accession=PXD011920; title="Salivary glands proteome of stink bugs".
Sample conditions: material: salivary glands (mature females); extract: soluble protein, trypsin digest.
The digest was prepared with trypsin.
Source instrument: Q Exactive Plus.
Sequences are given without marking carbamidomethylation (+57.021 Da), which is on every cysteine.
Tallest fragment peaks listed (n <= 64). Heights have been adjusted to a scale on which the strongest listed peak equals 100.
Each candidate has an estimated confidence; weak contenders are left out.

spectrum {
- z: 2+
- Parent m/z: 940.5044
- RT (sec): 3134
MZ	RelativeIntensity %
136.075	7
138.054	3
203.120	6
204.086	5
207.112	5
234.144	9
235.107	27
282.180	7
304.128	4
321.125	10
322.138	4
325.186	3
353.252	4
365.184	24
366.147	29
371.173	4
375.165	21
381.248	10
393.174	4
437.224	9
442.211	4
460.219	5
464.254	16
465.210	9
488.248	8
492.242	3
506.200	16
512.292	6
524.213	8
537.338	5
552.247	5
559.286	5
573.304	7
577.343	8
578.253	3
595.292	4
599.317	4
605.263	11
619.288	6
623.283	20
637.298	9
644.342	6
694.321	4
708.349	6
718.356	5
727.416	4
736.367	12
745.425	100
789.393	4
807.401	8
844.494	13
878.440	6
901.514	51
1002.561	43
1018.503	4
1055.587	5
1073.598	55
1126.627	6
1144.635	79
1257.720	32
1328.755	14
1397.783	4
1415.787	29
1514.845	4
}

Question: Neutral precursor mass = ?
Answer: By the relation M = (m/z − 1.00728) × 2, M is 1878.994 Da.

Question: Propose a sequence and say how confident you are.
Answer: YAMVSAIAATGVPALVMSK
Reliability: firm, 99%
Lower-ranked matches: none

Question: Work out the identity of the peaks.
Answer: Y immonium (136.075), a2 (207.112), y2 (234.144), b2 (235.107), internal PAL (282.180), internal GVPA (325.186), y3 (365.184), b3 (366.147), internal VPAL (381.248), y4 (464.254), b4 (465.210), internal PALVM (512.292), b5 (552.247), a6 (595.292), internal PALVMS (599.317), b6 (623.283), b7-H2O (718.356), y7-H2O (727.416), b7 (736.367), y7 (745.425), b8-H2O (789.393), b8 (807.401), y8 (844.494), b9 (878.440), y9 (901.514), y10 (1002.561), b11-H2O (1018.503), y11-H2O (1055.587), y11 (1073.598), y12-H2O (1126.627), y12 (1144.635), y13 (1257.720), y14 (1328.755), y15-H2O (1397.783), y15 (1415.787), y16 (1514.845)